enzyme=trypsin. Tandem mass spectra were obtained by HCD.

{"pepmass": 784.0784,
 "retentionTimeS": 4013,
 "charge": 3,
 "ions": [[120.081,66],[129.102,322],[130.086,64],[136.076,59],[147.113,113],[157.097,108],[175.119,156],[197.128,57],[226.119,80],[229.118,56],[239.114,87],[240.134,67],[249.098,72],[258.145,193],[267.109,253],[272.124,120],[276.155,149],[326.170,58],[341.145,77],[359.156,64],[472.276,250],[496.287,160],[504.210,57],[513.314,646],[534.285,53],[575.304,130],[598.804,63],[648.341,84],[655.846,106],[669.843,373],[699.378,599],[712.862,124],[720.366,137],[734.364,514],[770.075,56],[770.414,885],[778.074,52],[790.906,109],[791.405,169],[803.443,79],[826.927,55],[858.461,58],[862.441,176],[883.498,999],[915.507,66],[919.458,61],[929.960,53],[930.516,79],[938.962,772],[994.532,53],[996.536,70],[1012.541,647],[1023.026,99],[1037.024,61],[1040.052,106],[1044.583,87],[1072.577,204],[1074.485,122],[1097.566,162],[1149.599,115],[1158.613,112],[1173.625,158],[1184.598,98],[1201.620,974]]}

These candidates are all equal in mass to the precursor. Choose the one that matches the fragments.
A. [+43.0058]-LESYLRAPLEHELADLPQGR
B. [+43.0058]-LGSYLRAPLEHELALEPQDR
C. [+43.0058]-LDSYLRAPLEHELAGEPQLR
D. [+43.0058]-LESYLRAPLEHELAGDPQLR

C

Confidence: 99%
Labelled peaks:
883.498  y8
1201.620  b10
770.414  y7
1012.541  y9
513.314  y4
699.378  y6
734.364  b12²⁺
669.843  b11²⁺
129.102  a1
267.109  int EH
1072.577  b9
862.441  b7
791.405  b6
1097.566  y19²⁺
496.287  y4-NH3
1173.625  a10
175.119  y1
575.304  y10²⁺
272.124  b2
1149.599  y10
790.906  b13²⁺
157.097  b1
1040.052  y18²⁺
1184.598  b10-NH3
1044.583  a9
239.114  int EH-CO
226.119  int PQ
341.145  b3-H2O
249.098  int EH-H2O
996.536  y17²⁺
359.156  b3
919.458  b16²⁺
136.076  Imm-Y
858.461  y15²⁺
504.210  b4-H2O
994.532  y9-H2O
778.074  p-H2O³⁺